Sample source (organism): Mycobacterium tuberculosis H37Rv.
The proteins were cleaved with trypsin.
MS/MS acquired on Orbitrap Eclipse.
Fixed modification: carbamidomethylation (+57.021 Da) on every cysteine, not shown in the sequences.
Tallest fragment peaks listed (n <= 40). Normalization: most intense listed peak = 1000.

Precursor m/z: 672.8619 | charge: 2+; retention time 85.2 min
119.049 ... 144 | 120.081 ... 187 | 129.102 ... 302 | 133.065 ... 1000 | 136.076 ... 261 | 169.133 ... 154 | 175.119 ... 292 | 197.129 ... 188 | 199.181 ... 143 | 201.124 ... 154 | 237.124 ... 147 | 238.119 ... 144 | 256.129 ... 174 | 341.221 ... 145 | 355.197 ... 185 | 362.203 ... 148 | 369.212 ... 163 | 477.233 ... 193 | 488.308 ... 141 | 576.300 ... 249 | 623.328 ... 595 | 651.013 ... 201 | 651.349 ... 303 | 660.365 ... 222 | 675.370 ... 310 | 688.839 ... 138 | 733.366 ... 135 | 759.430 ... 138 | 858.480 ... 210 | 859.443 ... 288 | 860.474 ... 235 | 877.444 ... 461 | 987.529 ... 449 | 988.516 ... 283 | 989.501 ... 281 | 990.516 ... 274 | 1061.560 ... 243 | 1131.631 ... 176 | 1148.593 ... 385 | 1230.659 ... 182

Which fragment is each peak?
- y3, 362.203
- y4, 477.233
- y5, 576.300
- y6, 675.370
- y7, 877.444
- y8, 990.516
- y9, 1061.560
- y10, 1148.593
- y11^2, 623.328
- b2, 197.129
- b4, 355.197
- y1-H2O, 129.102
- y7-H2O, 859.443
- a2, 169.133
- int(PSA-H2O), 238.119
- int(PSA), 256.129
- int(PSAI), 369.212

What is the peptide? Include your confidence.
VPSAIW[Oxidation]VVDTNK
Confidence: fairly high, 90%
Other contenders: none